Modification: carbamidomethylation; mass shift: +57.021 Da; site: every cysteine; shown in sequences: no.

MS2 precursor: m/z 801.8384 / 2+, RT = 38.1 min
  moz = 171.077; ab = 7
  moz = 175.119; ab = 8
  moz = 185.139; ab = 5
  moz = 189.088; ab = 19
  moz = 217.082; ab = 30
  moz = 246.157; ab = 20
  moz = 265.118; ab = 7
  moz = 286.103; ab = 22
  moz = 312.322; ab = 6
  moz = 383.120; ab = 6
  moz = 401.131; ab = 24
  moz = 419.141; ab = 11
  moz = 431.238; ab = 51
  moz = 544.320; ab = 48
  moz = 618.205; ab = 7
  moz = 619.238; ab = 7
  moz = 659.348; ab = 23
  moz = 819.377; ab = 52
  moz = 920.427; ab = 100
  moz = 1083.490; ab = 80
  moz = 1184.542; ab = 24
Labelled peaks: 920.427 y8, 1083.490 y9, 819.377 y7, 431.238 y4, 544.320 y5, 217.082 b2, 1184.542 y10, 401.131 b4-H2O, 659.348 y6, 286.103 b3-H2O, 246.157 y2, 189.088 a2, 419.141 b4, 175.119 y1, 265.118 int(TY)
Top hit: TDSDTYTCDIGQAR
Match confidence: 99%
Close rivals: nothing close
PTMs: only the fixed ones | Chemical formula: C63H99N19O28S | Calculated mass: 1601.6628 Da | Explained intensity: 93% | Backbone bonds with an ion: 10 of 13 | Protein: Obscurin (Obscn, A2AAJ9) | Observed mass: 1601.662 Da | Order taken from the database: T1-D2, S3-D4, G11-Q12

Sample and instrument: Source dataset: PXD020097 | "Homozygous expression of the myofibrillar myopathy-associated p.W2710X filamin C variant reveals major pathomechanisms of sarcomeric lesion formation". This one is from Mus musculus. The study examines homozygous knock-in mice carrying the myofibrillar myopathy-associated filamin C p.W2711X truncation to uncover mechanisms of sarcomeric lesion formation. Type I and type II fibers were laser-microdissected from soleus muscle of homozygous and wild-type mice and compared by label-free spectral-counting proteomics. Laser microdissection of type I and II soleus fiber sarcoplasm; formic acid lysis, reduction/alkylation, tryptic digestion; ~200 ng peptides on UltiMate 3000 nano LC coupled to Q Exactive, label-free DDA; Mascot search, spectral counting. Sample conditions: material: soleus muscle fiber sarcoplasm, laser-microdissected; extract: tryptic digest. Protein cleavage by trypsin. Acquisition instrument: Q Exactive.